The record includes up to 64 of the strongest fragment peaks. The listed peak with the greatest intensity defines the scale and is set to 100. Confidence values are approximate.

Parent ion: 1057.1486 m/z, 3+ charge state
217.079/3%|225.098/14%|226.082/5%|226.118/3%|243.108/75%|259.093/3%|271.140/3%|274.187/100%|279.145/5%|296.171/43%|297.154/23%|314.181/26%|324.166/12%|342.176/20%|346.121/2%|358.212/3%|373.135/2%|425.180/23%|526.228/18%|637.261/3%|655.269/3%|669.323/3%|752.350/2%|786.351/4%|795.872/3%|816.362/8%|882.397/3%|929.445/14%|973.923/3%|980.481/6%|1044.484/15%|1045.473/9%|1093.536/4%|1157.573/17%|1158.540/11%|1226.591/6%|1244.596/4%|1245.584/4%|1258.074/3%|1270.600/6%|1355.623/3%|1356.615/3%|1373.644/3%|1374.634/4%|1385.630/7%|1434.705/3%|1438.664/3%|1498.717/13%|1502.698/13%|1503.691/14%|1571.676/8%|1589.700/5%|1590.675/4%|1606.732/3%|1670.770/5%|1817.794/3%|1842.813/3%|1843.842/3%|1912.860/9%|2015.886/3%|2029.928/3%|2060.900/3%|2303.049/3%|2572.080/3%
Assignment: ANGVPLFSSHM[+15.9949]IDLSEESVEENIETC[+47.9847]VR - 35%
Neutral mass: 3168.424 Da
Interpreted peaks:
217.079/3% (SE internal)|225.098/14% (b3-H2O)|226.082/5% (b3-NH3)|226.118/3% (?)|243.108/75% (b3)|259.093/3% (EE internal)|271.140/3% (NGV internal)|274.187/100% (y2)|279.145/5% (?)|296.171/43% (?)|297.154/23% (?)|314.181/26% (a4)|324.166/12% (b4-H2O)|342.176/20% (b4)|346.121/2% (SEE internal)|358.212/3% (PLF internal)|373.135/2% (EEN internal)|425.180/23% (y3)|526.228/18% (y4)|637.261/3% (y5-H2O)|655.269/3% (y5)|669.323/3% (?)|752.350/2% (?)|786.351/4% (?)|795.872/3% (?)|816.362/8% (?)|882.397/3% (y7)|929.445/14% (?)|973.923/3% (?)|980.481/6% (?)|1044.484/15% (?)|1045.473/9% (?)|1093.536/4% (b11-CH4SO)|1157.573/17% (?)|1158.540/11% (?)|1226.591/6% (?)|1244.596/4% (?)|1245.584/4% (?)|1258.074/3% (b23++)|1270.600/6% (b12)|1355.623/3% (?)|1356.615/3% (?)|1373.644/3% (?)|1374.634/4% (?)|1385.630/7% (b13)|1434.705/3% (?)|1438.664/3% (?)|1498.717/13% (b14)|1502.698/13% (?)|1503.691/14% (?)|1571.676/8% (?)|1589.700/5% (?)|1590.675/4% (?)|1606.732/3% (?)|1670.770/5% (?)|1817.794/3% (?)|1842.813/3% (?)|1843.842/3% (b17)|1912.860/9% (b18-H2O)|2015.886/3% (?)|2029.928/3% (b19)|2060.900/3% (?)|2303.049/3% (?)|2572.080/3% (?)

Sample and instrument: Species: Sordaria macrospora. Enzyme used for proteolysis: trypsin.